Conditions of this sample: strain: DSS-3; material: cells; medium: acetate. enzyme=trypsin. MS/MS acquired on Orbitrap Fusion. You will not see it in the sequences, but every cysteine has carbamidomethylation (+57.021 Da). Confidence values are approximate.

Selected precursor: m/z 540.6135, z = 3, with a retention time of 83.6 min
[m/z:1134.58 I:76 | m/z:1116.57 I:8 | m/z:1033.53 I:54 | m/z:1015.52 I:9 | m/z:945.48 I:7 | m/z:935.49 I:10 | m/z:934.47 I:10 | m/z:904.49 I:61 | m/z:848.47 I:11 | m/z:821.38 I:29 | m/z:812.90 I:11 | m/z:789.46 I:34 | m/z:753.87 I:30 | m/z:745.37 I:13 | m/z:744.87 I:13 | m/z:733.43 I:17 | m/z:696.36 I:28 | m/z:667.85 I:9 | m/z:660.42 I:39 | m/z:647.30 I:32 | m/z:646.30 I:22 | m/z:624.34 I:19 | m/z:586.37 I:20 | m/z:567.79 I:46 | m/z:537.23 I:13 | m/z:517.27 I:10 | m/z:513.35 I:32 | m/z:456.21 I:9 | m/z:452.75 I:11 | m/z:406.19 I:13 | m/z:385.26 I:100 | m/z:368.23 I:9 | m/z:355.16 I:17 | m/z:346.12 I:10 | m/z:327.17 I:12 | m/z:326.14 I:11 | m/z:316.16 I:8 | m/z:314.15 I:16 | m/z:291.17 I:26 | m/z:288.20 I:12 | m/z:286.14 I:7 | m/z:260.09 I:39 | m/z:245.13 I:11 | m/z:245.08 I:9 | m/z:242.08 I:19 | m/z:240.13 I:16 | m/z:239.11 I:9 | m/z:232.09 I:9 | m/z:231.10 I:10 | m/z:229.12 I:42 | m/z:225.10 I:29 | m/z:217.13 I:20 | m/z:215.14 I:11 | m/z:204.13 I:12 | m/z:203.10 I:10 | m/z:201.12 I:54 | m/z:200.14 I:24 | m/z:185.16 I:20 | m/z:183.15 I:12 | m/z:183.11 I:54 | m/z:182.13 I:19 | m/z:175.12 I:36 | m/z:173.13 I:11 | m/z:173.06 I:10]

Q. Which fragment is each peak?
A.
  175.12 y1 +R
  288.20 y2 +L
  385.26 y3 +P
  513.35 y4 +K
  660.42 y5 +F
  789.46 y6 +E
  904.49 y7 +D
  452.75 y7 2+
  1033.53 y8 +E
  517.27 y8 2+
  1134.58 y9 +T
  567.79 y9 2+
  624.34 y10 2+ +L
  667.85 y11 2+ +S
  696.36 y12 2+ +G
  753.87 y13 2+ +D
  229.12 b2 +ID
  286.14 b3 +G
  368.23 y3-NH3
  1015.52 y8-H2O
  1116.57 y9-H2O
  744.87 y13-H2O 2+
  355.16 b4-H2O
  201.12 a2
  173.06 internal DG
  203.10 internal TE-CO
  215.14 internal LT
  231.10 internal TE
  242.08 internal DGS-H2O
  245.08 internal ED
  260.09 internal DGS
  346.12 internal TED
  745.37 y13-H2O 2+ M+1

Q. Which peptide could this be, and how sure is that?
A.
1. IDGSLTEDEFKPLR | 0.99
Likely interfering peptide: IVSHTPIEVDHLGQVMDSGK [z=4] - y2 204.13, y3 291.17, y4 406.19, y5 537.23, y8 821.38, y9 934.47